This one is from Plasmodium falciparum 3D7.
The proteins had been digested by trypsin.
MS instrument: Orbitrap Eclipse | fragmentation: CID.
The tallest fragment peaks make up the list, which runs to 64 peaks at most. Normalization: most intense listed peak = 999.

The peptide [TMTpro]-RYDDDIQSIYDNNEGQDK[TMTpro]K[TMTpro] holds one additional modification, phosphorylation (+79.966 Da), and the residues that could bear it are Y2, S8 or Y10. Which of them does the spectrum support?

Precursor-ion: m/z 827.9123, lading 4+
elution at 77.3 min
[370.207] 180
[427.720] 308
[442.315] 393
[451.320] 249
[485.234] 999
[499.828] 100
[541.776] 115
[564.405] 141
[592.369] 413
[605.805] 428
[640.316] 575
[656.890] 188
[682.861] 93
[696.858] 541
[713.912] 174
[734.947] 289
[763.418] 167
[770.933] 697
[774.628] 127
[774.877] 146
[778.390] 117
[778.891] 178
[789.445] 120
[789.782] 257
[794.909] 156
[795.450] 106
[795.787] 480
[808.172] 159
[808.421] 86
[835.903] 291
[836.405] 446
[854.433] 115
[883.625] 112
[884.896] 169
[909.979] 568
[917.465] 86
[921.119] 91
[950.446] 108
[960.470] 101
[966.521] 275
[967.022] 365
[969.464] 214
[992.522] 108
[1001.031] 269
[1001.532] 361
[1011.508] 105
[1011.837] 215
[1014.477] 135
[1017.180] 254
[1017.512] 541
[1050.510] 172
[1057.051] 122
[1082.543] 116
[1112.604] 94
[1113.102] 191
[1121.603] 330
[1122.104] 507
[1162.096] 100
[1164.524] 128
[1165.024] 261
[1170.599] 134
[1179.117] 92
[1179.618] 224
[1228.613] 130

y10^2+ at 909.979 and y11^2+ at 966.521 can be explained by S8 but not by Y10. The evidence from b4^2+ at 427.720, b5^2+ at 485.234 and b7^2+ at 605.805 fits S8 and not Y2. The modification is placed on S8, which gives [TMTpro]-RYDDDIQS[Phospho]IYDNNEGQDK[TMTpro]K[TMTpro].

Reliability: secure
Peaks accounted for: b3^2+ at 370.207; b4^2+ at 427.720; y2^2+ at 442.315; y1 at 451.320; b5^2+ at 485.234; y3^2+ at 499.828; b6^2+ at 541.776; y5^2+ at 592.369; b7^2+ at 605.805; b8-H3PO4^2+ at 640.316; y6^2+ at 656.890; b9-H3PO4^2+ at 696.858; y7^2+ at 713.912; y8^2+ at 770.933; b10-H3PO4^2+ at 778.390; b10-H3PO4^2+ iso1 at 778.891; b11-H3PO4^2+ at 835.903; b11-H3PO4^2+ iso1 at 836.405; b4 at 854.433; y2 at 883.625; b11^2+ at 884.896; y10^2+ at 909.979; y11^2+ at 966.521; y11^2+ iso1 at 967.022; b5 at 969.464; y12-H3PO4^2+ at 1001.031; y12-H3PO4^2+ iso1 at 1001.532; b6 at 1082.543; y14-H3PO4^2+ at 1121.603; y14-H3PO4^2+ iso1 at 1122.104; b17-H3PO4^2+ at 1164.524; b17-H3PO4^2+ iso1 at 1165.024; y14^2+ at 1170.599; y15-H3PO4^2+ at 1179.117; y15-H3PO4^2+ iso1 at 1179.618